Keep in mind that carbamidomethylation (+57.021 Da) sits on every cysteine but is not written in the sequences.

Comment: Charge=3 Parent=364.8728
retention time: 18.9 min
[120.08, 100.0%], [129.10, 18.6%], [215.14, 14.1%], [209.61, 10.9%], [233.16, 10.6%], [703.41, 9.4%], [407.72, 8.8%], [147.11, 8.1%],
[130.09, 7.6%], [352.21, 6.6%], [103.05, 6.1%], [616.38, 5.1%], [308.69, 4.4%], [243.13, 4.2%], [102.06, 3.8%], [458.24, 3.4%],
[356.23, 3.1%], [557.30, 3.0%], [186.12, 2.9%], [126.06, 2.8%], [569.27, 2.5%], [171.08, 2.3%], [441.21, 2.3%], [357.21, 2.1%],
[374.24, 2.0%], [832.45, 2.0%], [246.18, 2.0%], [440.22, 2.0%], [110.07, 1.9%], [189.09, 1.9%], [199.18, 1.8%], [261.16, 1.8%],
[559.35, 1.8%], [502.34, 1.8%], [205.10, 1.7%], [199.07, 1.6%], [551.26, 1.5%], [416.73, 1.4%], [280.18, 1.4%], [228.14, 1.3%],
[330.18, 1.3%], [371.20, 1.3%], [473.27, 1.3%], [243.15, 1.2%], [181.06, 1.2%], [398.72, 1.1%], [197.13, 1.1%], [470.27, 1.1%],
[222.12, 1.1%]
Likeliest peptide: FLESGGKQVK (confident)
Calculated mass: 1091.5975 Da; Precursor mass error: -0.9 ppm; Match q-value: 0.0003; Precursor neutral mass: 1091.597 Da
Fragment assignments:
[120.08, 100.0%] = immonium F, [129.10, 18.6%] = y1-H2O, [215.14, 14.1%] = int LE-CO, [209.61, 10.9%] = n/a, [233.16, 10.6%] = a2, [703.41, 9.4%] = y7, [407.72, 8.8%] = y8-H2O^2+, [147.11, 8.1%] = y1,
[130.09, 7.6%] = y1-NH3, [352.21, 6.6%] = y7^2+, [103.05, 6.1%] = n/a, [616.38, 5.1%] = y6, [308.69, 4.4%] = y6^2+, [243.13, 4.2%] = int LE, [102.06, 3.8%] = immonium E, [458.24, 3.4%] = n/a,
[356.23, 3.1%] = y3-H2O, [557.30, 3.0%] = n/a, [186.12, 2.9%] = int GK, [126.06, 2.8%] = n/a, [569.27, 2.5%] = n/a, [171.08, 2.3%] = n/a, [441.21, 2.3%] = n/a, [357.21, 2.1%] = y3-NH3,
[374.24, 2.0%] = y3, [832.45, 2.0%] = y8, [246.18, 2.0%] = y2, [440.22, 2.0%] = n/a, [110.07, 1.9%] = n/a, [189.09, 1.9%] = n/a, [199.18, 1.8%] = n/a, [261.16, 1.8%] = b2,
[559.35, 1.8%] = y5, [502.34, 1.8%] = y4, [205.10, 1.7%] = n/a, [199.07, 1.6%] = n/a, [551.26, 1.5%] = n/a, [416.73, 1.4%] = y8^2+, [280.18, 1.4%] = y5^2+, [228.14, 1.3%] = int QV,
[330.18, 1.3%] = int SGGK, [371.20, 1.3%] = int GGKQ, [473.27, 1.3%] = y9^2+, [243.15, 1.2%] = b2-H2O, [181.06, 1.2%] = n/a, [398.72, 1.1%] = n/a, [197.13, 1.1%] = n/a, [470.27, 1.1%] = n/a,
[222.12, 1.1%] = n/a

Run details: Taxon: Macrostomum lignano. Experimental condition: strain: DV1. Proteins were cut into peptides with trypsin. The mass spectrometer used was Q Exactive, with HCD as the fragmentation method.